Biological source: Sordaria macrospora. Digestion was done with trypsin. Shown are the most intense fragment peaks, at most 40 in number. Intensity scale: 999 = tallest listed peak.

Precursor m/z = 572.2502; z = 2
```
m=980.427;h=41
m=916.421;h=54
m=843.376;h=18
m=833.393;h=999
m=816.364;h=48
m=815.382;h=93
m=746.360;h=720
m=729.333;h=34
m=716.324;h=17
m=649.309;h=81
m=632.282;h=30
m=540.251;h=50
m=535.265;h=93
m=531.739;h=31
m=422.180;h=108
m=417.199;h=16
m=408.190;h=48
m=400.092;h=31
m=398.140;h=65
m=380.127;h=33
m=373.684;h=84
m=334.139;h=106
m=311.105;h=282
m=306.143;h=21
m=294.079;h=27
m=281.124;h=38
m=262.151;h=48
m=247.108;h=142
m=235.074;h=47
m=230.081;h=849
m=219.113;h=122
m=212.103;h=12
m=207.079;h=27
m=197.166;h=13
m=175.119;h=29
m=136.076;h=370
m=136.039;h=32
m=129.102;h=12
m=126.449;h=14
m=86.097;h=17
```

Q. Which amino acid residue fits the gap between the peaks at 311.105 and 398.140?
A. The residue mass of serine (S) is 87.032, which matches the gap of 87.035.

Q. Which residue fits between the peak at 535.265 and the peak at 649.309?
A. Peak-to-peak difference 114.044; matches asparagine (N), residue mass 114.043.

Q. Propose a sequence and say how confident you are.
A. YM[+15.9949]SPNLC[+57.0215]SR, probability 0.99

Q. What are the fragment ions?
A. {"833.39": "y7+", "746.36": "y6+", "136.08": "Imm-Y", "311.11": "b2+", "247.11": "b2-CH4SO+", "422.18": "y3+", "334.14": "b3-CH4SO+", "535.27": "y4+", "815.38": "y7-H2O+", "373.68": "y6++", "649.31": "y5+", "398.14": "b3+", "540.25": "precursor-CH4SO++", "816.36": "y7-NH3+", "262.15": "y2+", "235.07": "M[+15.9949]S internal", "980.43": "y8+", "729.33": "y6-NH3+", "380.13": "b3-H2O+", "632.28": "y5-NH3+", "175.12": "y1+", "207.08": "M[+15.9949]S-CO internal", "86.10": "Imm-L/I", "417.20": "y7++", "212.10": "PN internal"}

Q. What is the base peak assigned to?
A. It is y7+ at m/z 833.393: the last 7 residues (SPNLCSR), charge 1+.

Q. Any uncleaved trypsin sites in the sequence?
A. No.

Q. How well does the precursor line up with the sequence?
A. Theory gives m/z 572.2497; the error is then +0.9 ppm.